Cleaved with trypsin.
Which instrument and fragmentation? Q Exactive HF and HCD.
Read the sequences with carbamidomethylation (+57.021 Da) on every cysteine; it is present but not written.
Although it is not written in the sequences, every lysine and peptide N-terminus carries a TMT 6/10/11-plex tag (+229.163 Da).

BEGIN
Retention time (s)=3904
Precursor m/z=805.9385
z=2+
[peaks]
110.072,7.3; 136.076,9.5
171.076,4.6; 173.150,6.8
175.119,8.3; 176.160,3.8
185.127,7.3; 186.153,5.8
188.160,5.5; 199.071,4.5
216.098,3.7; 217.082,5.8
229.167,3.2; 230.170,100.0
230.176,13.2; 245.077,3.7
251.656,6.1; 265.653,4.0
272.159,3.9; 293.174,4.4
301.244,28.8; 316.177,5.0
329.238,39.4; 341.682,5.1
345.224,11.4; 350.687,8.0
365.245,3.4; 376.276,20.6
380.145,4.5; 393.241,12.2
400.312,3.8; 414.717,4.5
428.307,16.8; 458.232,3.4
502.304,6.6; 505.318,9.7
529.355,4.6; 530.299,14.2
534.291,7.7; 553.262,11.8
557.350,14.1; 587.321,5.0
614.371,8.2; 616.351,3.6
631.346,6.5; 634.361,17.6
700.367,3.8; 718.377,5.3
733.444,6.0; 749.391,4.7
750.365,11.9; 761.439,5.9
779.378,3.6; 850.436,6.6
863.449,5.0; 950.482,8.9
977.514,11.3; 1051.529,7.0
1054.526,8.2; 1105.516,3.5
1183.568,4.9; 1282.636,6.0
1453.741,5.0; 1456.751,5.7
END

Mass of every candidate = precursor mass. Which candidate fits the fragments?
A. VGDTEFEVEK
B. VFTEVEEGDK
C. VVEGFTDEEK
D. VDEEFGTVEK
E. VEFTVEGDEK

C, that is, VVEGFTDEEK. Per candidate, the matched b and y ions number 4 for A, 3 for B, 14 for C, 4 for D and 4 for E.

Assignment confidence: 99%
Annotated peaks: 376.276 is y1 | 505.318 is y2 | 634.361 is y3 | 749.391 is y4 | 850.436 is y5 | 1054.526 is y7 | 1183.568 is y8 | 1282.636 is y9 | 329.238 is b1 | 428.307 is b2 | 557.350 is b3 | 614.371 is b4 | 761.439 is b5 | 977.514 is b7 | 616.351 is y3-H2O | 301.244 is a1 | 400.312 is a2 | 529.355 is a3 | 733.444 is a5 | 230.170 is tag ion